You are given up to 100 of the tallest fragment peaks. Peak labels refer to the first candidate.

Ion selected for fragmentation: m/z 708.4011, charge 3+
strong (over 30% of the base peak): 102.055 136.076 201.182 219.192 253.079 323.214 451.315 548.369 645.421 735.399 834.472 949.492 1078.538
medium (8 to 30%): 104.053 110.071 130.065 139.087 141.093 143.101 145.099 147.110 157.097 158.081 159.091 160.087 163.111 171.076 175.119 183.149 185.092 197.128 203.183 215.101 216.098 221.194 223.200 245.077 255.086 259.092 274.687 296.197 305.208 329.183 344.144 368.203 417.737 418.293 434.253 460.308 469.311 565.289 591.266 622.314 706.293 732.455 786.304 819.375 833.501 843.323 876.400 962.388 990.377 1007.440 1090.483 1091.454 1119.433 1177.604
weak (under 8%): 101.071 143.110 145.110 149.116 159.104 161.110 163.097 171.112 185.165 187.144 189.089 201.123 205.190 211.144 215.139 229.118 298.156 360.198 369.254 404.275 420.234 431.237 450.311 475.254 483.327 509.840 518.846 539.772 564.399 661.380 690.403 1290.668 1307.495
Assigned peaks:
- y1+, 451.315
- y2+, 548.369
- y2++, 274.687
- y3+, 645.421
- y3++, 323.214
- y4+, 732.455
- y5+, 833.501
- b1+, 434.253
- b2+, 565.289
- b3+, 622.314
- b4+, 735.399
- b5+, 834.472
- b6+, 949.492
- b7+, 1078.538
- b8+, 1177.604
- internal-VDE, 344.144
- immonium E, 102.055
- immonium M, 104.053
Best hit: [iTRAQ8plex]-EMGLVDEVLTSPPK[iTRAQ8plex] (prob. 99%)
PTMs: an iTRAQ 8-plex tag on the N-terminus and an iTRAQ 8-plex tag on K14
Chemical formula: C80[13C]14H159N21[15N]2O29S
Calculated mass: 2122.1805 Da
Precursor error: +0.4 ppm
Bond coverage: 13 of 13
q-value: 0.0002
From protein: ATP-dependent Clp protease proteolytic subunit (C7M84_001881, A0A3R7PWL4)

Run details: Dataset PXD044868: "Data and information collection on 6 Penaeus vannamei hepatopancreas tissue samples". Species sampled: Penaeus vannamei. Conditions of this sample: material: hepatopancreas; treatment: white spot syndrome virus infection; time: 12 h post infection. Protein digestion was performed with trypsin. The peptides were measured on Q Exactive HF.